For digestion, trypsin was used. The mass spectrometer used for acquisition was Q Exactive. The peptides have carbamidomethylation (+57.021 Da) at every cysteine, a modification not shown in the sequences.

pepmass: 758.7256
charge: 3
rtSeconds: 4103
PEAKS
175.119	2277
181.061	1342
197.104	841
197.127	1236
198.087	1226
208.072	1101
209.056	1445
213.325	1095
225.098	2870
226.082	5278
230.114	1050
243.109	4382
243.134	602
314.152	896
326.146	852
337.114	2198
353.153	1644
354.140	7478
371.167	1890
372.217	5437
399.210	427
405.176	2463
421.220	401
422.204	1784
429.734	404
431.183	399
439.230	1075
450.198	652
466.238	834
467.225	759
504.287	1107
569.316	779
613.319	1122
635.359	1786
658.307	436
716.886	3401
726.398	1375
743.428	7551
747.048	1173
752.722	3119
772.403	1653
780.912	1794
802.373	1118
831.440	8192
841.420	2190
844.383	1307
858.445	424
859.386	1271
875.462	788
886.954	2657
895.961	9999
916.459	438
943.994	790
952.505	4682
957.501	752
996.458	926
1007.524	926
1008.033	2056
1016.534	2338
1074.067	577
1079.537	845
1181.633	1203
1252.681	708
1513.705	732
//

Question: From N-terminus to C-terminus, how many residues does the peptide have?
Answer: Its length is 19 residues.

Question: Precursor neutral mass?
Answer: 2273.155 Da. Working: subtract the proton mass 1.00728 from the m/z, then multiply by 3.

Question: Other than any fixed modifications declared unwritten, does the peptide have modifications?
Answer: No, none.

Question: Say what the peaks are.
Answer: y1 +R = 175.119 | y6 = 743.428 | y6++ = 372.217 | y7++ +D = 429.734 | y11++ = 635.359 | y12++ +Y = 716.886 | y13++ +Q = 780.912 | y14++ +T = 831.440 | y15++ +E = 895.961 | y16++ +I = 952.505 | y17++ +Q = 1016.534 | b2 +QN = 243.109 | b3 +Q = 371.167 | y5-NH3 = 613.319 | y6-NH3 = 726.398 | y7-NH3 = 841.420 | y7-NH3++ = 421.220 | y10-NH3 = 1181.633 | y11-NH3 = 1252.681 | y13-NH3++ = 772.403 | y15-H2O++ = 886.954 | y16-NH3++ = 943.994 | y17-H2O++ = 1007.524 | b2-H2O = 225.098 | b2-NH3 = 226.082 | b3-H2O = 353.153 | b3-NH3 = 354.140 | b4-H2O = 466.238 | b4-NH3 = 467.225 | parent-H2O+++ = 752.722 | internal TQ = 230.114 | internal IE = 243.134 | internal NQR = 399.210 | y17-H2O++ isotope = 1008.033

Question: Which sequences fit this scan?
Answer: QNQIETQYANLLDLGNQRR [99%]